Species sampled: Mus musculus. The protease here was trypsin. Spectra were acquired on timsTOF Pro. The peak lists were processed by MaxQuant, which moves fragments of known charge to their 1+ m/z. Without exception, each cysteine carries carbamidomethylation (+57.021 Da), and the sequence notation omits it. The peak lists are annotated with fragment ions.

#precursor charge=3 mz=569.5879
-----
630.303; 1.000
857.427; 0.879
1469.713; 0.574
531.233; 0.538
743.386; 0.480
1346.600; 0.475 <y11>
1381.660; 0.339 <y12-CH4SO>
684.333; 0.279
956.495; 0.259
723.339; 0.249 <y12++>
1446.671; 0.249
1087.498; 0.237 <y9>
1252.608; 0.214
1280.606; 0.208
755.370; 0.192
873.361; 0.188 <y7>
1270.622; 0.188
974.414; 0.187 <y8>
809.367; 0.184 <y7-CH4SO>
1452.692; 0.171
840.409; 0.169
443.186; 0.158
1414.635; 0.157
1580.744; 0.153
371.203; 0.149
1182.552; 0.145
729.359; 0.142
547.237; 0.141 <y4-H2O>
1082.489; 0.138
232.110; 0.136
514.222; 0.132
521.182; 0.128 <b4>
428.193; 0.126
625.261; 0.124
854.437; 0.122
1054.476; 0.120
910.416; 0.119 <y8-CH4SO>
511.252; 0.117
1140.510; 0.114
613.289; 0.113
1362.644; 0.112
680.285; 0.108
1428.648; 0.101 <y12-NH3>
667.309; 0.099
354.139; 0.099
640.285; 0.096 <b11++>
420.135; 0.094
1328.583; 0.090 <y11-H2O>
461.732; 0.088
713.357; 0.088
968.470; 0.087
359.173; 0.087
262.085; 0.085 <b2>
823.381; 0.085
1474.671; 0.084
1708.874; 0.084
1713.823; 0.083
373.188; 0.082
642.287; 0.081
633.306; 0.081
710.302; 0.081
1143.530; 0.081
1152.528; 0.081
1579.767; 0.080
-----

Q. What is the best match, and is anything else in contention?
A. TCVCVLTGHNHYVM[Oxidation], probability 99%

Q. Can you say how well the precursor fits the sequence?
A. theoretical_mz=569.5864; error=+2.6 ppm.

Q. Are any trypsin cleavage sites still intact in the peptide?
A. No missed cleavages.

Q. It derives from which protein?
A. Coatomer subunit alpha (Copa, Q8CIE6), residues 126 to 139.